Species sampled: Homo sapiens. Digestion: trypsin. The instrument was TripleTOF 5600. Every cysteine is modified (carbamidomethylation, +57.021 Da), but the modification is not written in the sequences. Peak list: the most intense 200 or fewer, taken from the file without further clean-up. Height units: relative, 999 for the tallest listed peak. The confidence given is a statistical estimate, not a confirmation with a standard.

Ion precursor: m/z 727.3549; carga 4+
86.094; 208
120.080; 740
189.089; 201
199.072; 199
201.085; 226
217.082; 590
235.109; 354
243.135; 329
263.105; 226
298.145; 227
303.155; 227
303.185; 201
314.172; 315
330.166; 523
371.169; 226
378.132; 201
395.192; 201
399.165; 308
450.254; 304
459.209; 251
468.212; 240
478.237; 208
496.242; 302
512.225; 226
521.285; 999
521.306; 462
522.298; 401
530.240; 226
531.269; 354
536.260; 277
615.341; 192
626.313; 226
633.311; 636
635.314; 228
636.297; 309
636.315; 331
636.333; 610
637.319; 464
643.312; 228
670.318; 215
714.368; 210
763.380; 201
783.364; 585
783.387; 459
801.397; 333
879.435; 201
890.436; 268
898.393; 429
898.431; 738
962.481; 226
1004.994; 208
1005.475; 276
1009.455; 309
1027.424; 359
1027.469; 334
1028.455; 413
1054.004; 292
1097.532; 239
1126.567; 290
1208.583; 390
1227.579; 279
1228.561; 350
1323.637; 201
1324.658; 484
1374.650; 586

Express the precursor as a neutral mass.
2905.390 Da, calculated as (m/z − 1.00728) × 4.

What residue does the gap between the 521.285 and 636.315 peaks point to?
A difference of 115.030 is observed; it matches aspartate (D), residue mass 115.027.

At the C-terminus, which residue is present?
Arginine, symbol R.

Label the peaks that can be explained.
y3 +FQR 450.25 | y4 +A 521.29 | y5 +D 636.32 | y6 +F 783.39 | y7 +D 898.39 | y8 +E 1027.47 | y10 +TV 1227.58 | y11 +F 1374.65 | y17^3+ 670.32 | b2 +SE 217.08 | b3 +L 330.17 | b4 +E 459.21 | b5 +A 530.24 | b7 +IA 714.37 | b8 +S 801.40 | b19^2+ 1004.99 | y8-H2O 1009.46 | b2-H2O 199.07 | b5-H2O 512.23 | a2 189.09 | LEA internal 314.17 | DFD internal 378.13 | PPAE internal 395.19 | PPAET internal 496.24 | PAETHV internal 635.31 | imm(L/I) 86.09 | imm(F) 120.08

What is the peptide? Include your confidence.
SELEAIASPPAETHVFTVEDFDAFQR
Probability: 99%

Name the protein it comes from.
Collagen alpha-1(XII) chain (COL12A1, Q99715), residues 582 to 607.